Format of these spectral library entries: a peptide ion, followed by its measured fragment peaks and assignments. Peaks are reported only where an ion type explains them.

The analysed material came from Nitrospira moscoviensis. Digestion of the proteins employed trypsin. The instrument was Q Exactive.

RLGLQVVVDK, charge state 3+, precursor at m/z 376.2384
84.045	27	immonium Q-NH3
84.082	36	immonium K-NH3
86.097	100	immonium L/I
101.072	14	immonium Q
112.088	6	immonium R-NH3
129.103	45	y(1)-H2O
130.087	13	y(1)-NH3
147.113	18	y(1)
262.140	20	y(2)
327.215	16	b(3)
361.209	13	y(3)
412.303	11	a(4)
440.298	12	b(4)
460.277	6	y(4)
568.357	9	b(5)
Estimated probability: 0.99

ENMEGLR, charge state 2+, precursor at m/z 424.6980
84.045	54	immonium E-H2O
86.097	34	immonium L/I
102.055	33	a(1)
104.053	67	immonium M
112.087	6	immonium R-NH3
143.117	10	int(GL-CO)
158.091	14	y(1)-NH3
171.112	6	int(GL)
175.118	56	y(1)
226.081	26	b(2)-H2O
227.065	5	b(2)-NH3
244.092	14	b(2)
261.089	6	int(ME)
271.176	5	y(2)-NH3
288.202	10	y(2)
345.223	100	y(3)
357.120	6	b(3)-H2O
456.253	28	y(4)-H2O
474.264	55	y(4)
605.304	28	y(5)
Estimated probability: 0.99